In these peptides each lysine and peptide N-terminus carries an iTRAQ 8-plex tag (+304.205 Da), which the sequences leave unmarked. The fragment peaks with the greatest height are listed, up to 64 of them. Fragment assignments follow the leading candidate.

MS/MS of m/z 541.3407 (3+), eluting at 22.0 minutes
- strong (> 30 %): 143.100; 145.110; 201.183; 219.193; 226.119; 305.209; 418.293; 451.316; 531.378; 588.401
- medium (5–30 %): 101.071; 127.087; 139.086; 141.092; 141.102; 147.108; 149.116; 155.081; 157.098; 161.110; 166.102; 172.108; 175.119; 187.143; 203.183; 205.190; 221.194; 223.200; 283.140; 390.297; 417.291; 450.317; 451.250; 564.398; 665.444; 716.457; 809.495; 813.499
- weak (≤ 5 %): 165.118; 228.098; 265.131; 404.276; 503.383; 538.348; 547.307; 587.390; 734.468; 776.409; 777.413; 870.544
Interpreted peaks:
| m/z | ion |
|---|---|
| 451.316 | y1 +K |
| 564.398 | y2 +I |
| 665.444 | y3 +T |
| 809.495 | y5 +GS |
| 418.293 | b1 +L |
| 531.378 | b2 +L |
| 588.401 | b3 +G |
| 813.499 | b5 +PQ |
| 734.468 | y4-H2O |
| 390.297 | a1 |
| 503.383 | a2 |
| 127.087 | int GP-CO |
| 155.081 | int GP |
| 226.119 | int PQ |
| 283.140 | int GPQ |
| 101.071 | imm(Q) |
| 305.209 | intact tag |
ID: LLGPQGSTIK, 99%
Molecular formula: C59[13C]14H128N18[15N]2O20; Calculated mass: 1621.0024 Da; Precursor mass error: -1.3 ppm; Bonds covered: 7 of 9; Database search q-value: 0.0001; From protein: KH domain-containing, RNA-binding, signal transduction-associated protein 1 (A0A3Q1GA28); Protein positions: 105-114; Protein's organism: Acanthochromis polyacanthus

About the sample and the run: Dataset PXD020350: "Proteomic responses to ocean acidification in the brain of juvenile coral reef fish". Material from Acanthochromis polyacanthus was analysed. Conditions of this sample: material: whole brain; time: juvenile, 5 weeks old; extract: protein, tryptic peptides, SCX fractionated; mixed channels: control and elevated CO2 (short-term, long-term, inter-generational) for sensitive and tolerant parental phenotypes. Digest: trypsin. Acquired on Q Exactive HF.